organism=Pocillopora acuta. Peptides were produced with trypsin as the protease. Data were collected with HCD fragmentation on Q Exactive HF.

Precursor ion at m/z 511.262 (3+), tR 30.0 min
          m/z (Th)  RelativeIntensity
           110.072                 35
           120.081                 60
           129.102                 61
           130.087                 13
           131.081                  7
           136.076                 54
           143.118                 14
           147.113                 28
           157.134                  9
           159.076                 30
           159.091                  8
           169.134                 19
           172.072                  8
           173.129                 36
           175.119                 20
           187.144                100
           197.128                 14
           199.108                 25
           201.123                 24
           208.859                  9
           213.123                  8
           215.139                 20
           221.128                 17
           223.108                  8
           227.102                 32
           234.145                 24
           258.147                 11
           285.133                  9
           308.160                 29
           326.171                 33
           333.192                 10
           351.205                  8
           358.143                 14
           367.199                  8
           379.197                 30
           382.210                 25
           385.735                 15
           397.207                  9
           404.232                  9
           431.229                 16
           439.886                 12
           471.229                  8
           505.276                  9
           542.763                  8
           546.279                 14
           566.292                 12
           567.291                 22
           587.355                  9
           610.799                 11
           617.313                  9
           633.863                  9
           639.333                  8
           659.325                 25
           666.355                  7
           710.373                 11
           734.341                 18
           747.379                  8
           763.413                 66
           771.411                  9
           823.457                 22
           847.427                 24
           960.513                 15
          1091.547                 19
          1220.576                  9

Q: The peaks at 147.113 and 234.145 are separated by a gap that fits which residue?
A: The residue mass of serine (S) is 87.032, which matches the gap of 87.032.

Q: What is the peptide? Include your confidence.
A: TLPEMLLNDRDSK (90%)

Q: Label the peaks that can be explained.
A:
mz,ion
147.113,y(1)
234.145,y(2)
505.276,y(4)
734.341,y(6)
847.427,y(7)
960.513,y(8)
1091.547,y(9)
546.279,y(9)++
610.799,y(10)++
659.325,y(11)++
439.886,y(11)+++
215.139,b(2)
129.102,y(1)-H2O
130.087,y(1)-NH3
197.128,b(2)-H2O
187.144,a(2)
358.143,internal PEM
471.229,internal LPEM
Another precursor seems to contribute: TGVPVYAWK (2+, m/z 510.78): b(2) 159.076, b(3) 258.147, y(2) 333.192, y(3) 404.232, y(4) 567.291, y(6) 763.413